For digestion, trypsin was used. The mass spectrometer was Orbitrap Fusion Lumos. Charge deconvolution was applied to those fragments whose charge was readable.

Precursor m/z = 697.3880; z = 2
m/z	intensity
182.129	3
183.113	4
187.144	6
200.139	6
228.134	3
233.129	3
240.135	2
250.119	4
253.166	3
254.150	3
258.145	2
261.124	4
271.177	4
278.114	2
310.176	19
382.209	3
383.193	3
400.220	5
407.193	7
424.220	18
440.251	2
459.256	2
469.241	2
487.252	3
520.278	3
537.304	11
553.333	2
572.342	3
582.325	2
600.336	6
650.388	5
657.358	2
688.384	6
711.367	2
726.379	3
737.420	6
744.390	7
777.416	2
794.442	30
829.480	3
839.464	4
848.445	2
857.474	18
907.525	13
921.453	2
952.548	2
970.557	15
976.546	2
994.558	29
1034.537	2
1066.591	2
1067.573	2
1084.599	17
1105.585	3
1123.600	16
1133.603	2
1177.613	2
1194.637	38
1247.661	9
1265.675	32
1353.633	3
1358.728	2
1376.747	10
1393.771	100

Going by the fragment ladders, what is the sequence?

Precursor m/z = 697.3880, charge = 2+, neutral mass = 1392.761 Da.

For the y series, read from the C-terminus and start from water plus a proton (19.018):
y2 310.176: +291.158 = a gap (could be K + Y, in either order)
y3 424.220: +114.044 = N
y4 537.304: +113.084 = L/I
y5 650.388: +113.084 = L/I
y6 737.420: +87.032 = S
y7 794.442: +57.022 = G
y8 907.525: +113.083 = L/I
y9 994.558: +87.033 = S
y10 1123.600: +129.042 = E
y11 1194.637: +71.037 = A
y12 1265.675: +71.038 = A
Gap between the last y ion and the whole peptide (MH+): 128.09 = K

b fragments, read from the N-terminus, starting with one proton (1.007):
b2 200.139: +199.132 = a gap (could be A + K, in either order)
b3 271.177: +71.038 = A
b4 400.220: +129.043 = E
b5 487.252: +87.032 = S
b6 600.336: +113.084 = L/I
b7 657.358: +57.022 = G
b8 744.390: +87.032 = S
b9 857.474: +113.084 = L/I
b10 970.557: +113.083 = L/I
b11 1084.599: +114.042 = N
b12 1247.661: +163.062 = Y
Gap from the last b ion to MH+ - H2O: 128.10 = K

The assignment is KAAESLGSLLNYK, and calculation gives its mass as 1392.761 Da. The steps do not tell L from I, so the letters chosen there are not shown by the ladders.

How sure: near certain, 99%
Peak annotations: 310.176 y2 +YK, 424.220 y3 +N, 537.304 y4 +L, 650.388 y5 +L, 737.420 y6 +S, 794.442 y7 +G, 907.525 y8 +L, 994.558 y9 +S, 1123.600 y10 +E, 1194.637 y11 +A, 1265.675 y12 +A, 200.139 b2 +KA, 271.177 b3 +A, 400.220 b4 +E, 487.252 b5 +S, 600.336 b6 +L, 657.358 b7 +G, 744.390 b8 +S, 857.474 b9 +L, 970.557 b10 +L, 1084.599 b11 +N, 1247.661 b12 +Y, 407.193 y3-NH3, 520.278 y4-NH3, 777.416 y7-NH3, 976.546 y9-H2O, 1105.585 y10-H2O, 1177.613 y11-NH3, 182.129 b2-H2O, 183.113 b2-NH3, 253.166 b3-H2O, 254.150 b3-NH3, 382.209 b4-H2O, 383.193 b4-NH3, 469.241 b5-H2O, 582.325 b6-H2O, 726.379 b8-H2O, 839.464 b9-H2O, 952.548 b10-H2O, 1066.591 b11-H2O, 1067.573 b11-NH3, 459.256 a5, 572.342 a6, 829.480 a9, 688.384 precursor-H2O^2, 1393.771 precursor, 228.134 internal LN, 240.135 internal SLG-H2O, 250.119 internal NY-CO, 258.145 internal SLG, 278.114 internal NY